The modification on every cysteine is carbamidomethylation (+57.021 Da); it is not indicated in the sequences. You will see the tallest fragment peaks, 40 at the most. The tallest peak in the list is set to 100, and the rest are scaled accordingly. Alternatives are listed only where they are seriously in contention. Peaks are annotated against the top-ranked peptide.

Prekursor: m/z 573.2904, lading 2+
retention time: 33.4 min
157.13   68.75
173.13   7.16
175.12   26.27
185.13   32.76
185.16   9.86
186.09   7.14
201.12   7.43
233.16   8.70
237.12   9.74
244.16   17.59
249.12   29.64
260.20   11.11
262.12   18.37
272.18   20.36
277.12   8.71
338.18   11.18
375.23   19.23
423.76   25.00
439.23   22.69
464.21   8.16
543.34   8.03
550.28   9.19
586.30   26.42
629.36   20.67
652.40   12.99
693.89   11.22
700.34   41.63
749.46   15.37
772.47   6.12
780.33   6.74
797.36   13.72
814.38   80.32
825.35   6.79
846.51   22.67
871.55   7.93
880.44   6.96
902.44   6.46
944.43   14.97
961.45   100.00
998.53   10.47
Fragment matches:
175.12: y1
338.18: y2
439.23: y3
586.30: y4
700.34: y5
814.38: y6
961.45: y7
185.13: b2
797.36: y6-NH3
944.43: y7-NH3
157.13: a2
249.12: FT internal
262.12: FN internal
Rank 1: ALFNNFTYR
Estimated confidence: secure, 99%
Other contenders: n/a
Modifications: none
Elemental formula: C54H76N14O14
Calculated mass: 1144.5665 Da
Precursor mass error: -0.3 ppm
Intensity explained: 61%
Bonds covered: 7 of 8
Measured neutral mass: 1144.566 Da
Order not shown by the fragments: A1-L2

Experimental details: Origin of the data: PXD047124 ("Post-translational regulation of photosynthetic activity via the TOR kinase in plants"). The sample comes from Nicotiana benthamiana. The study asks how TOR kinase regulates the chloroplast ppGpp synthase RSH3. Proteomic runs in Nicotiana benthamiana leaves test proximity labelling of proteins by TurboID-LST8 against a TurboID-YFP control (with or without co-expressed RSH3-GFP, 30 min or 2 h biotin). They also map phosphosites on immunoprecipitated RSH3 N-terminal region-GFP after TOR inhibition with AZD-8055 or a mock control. The sample: material: leaf; treatment: AZD-8055 (TOR inhibitor); dose: 10 µM. Enzymatic digestion was performed using trypsin. Spectra were acquired by HCD fragmentation; the instrument was Q Exactive.